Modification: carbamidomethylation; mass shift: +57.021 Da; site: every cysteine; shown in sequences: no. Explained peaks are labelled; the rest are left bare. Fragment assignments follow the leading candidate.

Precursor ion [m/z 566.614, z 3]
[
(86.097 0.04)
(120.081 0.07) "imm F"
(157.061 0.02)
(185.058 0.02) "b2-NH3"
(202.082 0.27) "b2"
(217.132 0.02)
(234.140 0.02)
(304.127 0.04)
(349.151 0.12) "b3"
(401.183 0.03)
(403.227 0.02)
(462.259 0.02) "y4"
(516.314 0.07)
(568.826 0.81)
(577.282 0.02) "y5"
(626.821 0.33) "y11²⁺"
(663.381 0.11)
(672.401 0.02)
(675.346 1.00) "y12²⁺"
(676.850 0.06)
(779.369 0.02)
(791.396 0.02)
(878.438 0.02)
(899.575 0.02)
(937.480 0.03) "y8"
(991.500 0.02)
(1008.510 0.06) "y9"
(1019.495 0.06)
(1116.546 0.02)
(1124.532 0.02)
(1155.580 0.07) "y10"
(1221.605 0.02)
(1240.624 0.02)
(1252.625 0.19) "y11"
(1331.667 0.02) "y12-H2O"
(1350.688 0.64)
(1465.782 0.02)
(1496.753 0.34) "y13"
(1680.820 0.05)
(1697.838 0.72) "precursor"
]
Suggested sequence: SNFPPFAGFRDVESK (0.99)
Mods: none | Molecular formula: C78H112N20O23 | Calculated mass: 1696.8209 Da | Explained intensity: 60% | Bonds covered: 8 of 14 | Observed mass: 1696.820 Da

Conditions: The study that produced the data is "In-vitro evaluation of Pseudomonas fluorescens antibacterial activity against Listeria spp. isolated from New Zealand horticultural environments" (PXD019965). The sample derives from Pseudomonas fluorescens. The sample: material: cells; medium: BHI broth; time: 24 h growth; extract: whole-cell lysate, tryptic digest. The digest was prepared with trypsin. Run on TripleTOF 6600.